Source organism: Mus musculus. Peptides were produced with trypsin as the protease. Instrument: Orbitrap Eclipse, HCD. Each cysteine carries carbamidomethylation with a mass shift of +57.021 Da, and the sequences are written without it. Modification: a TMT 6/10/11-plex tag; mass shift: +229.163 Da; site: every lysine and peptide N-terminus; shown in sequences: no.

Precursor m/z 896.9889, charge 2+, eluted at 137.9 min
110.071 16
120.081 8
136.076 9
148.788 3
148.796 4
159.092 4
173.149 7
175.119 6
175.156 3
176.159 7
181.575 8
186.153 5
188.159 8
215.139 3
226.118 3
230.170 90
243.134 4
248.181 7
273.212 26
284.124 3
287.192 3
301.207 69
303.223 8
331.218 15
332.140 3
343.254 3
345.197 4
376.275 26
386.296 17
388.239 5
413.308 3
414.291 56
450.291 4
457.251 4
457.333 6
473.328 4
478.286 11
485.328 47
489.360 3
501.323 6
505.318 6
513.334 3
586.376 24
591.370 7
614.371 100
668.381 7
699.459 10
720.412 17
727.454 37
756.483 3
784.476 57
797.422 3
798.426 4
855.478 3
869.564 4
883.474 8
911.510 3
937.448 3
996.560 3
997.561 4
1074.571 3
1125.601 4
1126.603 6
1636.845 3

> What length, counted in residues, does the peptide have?
A total of 10 residues.

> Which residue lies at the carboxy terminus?
Lysine, i.e. K.

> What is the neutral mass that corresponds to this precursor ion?
1791.963 Da, i.e. (m/z − 1.00728) × 2.

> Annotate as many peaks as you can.
376.275 -> y(1) +K; 505.318 -> y(2) +E; 668.381 -> y(3) +Y; 797.422 -> y(4) +E; 331.218 -> b(1) +T; 478.286 -> b(2) +F; 591.370 -> b(3) +L; 720.412 -> b(4) +E; 883.474 -> b(5) +Y; 996.560 -> b(6) +L; 1125.601 -> b(7) +E; 303.223 -> a(1); 450.291 -> a(2); 855.478 -> a(5); 120.081 -> immonium F; 136.076 -> immonium Y; 230.170 -> cleaved tag; 997.561 -> b(6) M+1

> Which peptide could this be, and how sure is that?
  TFLEYLEYEK - very high, 99%

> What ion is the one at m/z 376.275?
m/z 376.275 is assigned as y(1), that is, the last residue (K), charge 1+.

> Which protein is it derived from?
Rab3 GTPase-activating protein non-catalytic subunit (Rab3gap2, Q8BMG7), residues 710 to 719.